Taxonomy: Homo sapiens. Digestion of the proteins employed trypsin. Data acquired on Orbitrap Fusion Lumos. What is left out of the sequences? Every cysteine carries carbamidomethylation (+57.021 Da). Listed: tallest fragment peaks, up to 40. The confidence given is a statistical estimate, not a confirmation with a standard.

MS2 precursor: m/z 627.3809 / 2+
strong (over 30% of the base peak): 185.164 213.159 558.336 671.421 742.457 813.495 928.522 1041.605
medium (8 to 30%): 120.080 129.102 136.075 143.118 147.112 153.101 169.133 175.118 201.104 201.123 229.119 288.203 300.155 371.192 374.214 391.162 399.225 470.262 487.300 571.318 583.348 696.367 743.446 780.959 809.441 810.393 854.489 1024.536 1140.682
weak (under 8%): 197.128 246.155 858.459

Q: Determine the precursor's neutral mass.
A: 1252.747 Da, which is the difference m/z − 1.00728 multiplied by 2.

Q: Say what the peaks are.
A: 175.118: y1 +R, 246.155: y2 +A, 374.214: y3 +Q, 487.300: y4 +L, 558.336: y5 +A, 671.421: y6 +L, 742.457: y7 +A, 813.495: y8 +A, 928.522: y9 +D, 1041.605: y10 +L, 1140.682: y11 +V, 213.159: b2 +LV, 583.348: b6, 185.164: a2, 201.123: int LD-CO, 229.119: int LD, 300.155: int LDA, 371.192: int LDAA, 399.225: int VLDA

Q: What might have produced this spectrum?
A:
1. LVLDAALALQAR, 99%

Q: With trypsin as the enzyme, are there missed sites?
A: No, none.